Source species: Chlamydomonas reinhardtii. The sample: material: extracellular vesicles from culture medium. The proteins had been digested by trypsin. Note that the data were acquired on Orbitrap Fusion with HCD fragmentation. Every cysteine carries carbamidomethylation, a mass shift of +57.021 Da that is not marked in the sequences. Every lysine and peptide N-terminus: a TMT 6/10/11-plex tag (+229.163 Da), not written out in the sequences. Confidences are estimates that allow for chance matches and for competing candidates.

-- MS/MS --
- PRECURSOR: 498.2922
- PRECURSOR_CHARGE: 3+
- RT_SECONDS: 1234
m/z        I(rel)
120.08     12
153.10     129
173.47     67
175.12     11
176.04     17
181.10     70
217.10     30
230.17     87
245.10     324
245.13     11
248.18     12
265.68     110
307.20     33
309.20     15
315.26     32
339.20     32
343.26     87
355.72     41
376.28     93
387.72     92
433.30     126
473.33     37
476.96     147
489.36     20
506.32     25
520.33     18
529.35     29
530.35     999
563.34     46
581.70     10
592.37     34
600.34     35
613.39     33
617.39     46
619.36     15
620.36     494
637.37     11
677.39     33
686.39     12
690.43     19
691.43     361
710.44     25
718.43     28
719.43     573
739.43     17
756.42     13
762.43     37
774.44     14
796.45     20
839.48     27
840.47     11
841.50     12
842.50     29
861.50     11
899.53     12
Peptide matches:
#1 IYGGVPM(+15.99)PGK: 99%
Elemental formula: C63[13C]8H115N13[15N]2O17S
Monoisotopic mass: 1491.8525 Da
Precursor mass error: +1.5 ppm
Bonds covered: 9 of 9
Species: Chlamydomonas reinhardtii
Interpreted peaks: y3+ = 530.35, b5+ = 719.43, b4+ = 620.36, a5+ = 691.43, internal-PM(+15.99) = 245.10, prec-CH4SO+++ = 476.96, y2+ = 433.30, y3++ = 265.68, y1+ = 376.28, y5++ = 387.72, intact tag = 230.17, b1+ = 343.26, b3+ = 563.34, y5-CH4SO++ = 355.72, a4+ = 592.37, y4-CH4SO+ = 613.39, y4+ = 677.39, y4-CH4SO++ = 307.20, y4++ = 339.20, a1+ = 315.26, internal-PM(+15.99)-CO = 217.10, y5-CH4SO+ = 710.44, b2+ = 506.32, y5+ = 774.44